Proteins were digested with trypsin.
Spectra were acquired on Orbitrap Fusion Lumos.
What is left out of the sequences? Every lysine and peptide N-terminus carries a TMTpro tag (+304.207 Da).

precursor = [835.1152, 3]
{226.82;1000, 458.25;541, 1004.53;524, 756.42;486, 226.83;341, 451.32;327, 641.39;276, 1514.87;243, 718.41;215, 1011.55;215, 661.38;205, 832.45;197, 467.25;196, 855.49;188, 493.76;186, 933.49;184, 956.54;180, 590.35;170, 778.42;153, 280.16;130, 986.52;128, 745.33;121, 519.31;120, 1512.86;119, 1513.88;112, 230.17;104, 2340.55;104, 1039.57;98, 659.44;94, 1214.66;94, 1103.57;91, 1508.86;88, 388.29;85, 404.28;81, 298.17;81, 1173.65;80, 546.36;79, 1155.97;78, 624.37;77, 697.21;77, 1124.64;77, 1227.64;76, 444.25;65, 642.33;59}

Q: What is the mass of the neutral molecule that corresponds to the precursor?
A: Neutral mass = 3 × (m/z − 1.00728) = 2502.324 Da.

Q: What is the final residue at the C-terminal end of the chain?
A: Lysine, symbol K.

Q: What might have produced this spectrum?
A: VDAAGNTAPLSVM[Oxidation]TVDW[Trp->Kynurenin]K - highly likely

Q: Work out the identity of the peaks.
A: {"y1": 451.32, "y2": 641.39, "y3": 756.42, "y4": 855.49, "y5": 956.54, "y6": 1103.57, "b1": 404.28, "b2": 519.31, "b3": 590.35, "b4": 661.38, "b5": 718.41, "b6": 832.45, "b7": 933.49, "b8": 1004.53, "b10": 1214.66, "y2-NH3": 624.37, "y6-CH4SO": 1039.57, "b8-H2O": 986.52, "internal PLS-H2O": 280.16, "internal PLS": 298.17}

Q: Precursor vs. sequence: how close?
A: Against the calculated m/z of 835.1168, the error is -1.9 ppm.

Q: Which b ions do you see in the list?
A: b1, b2, b3, b4, b5, b6, b7, b8 and b10.

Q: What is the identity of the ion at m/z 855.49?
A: m/z 855.49 represents y4, namely the last 4 residues (VDWK), charge 1+.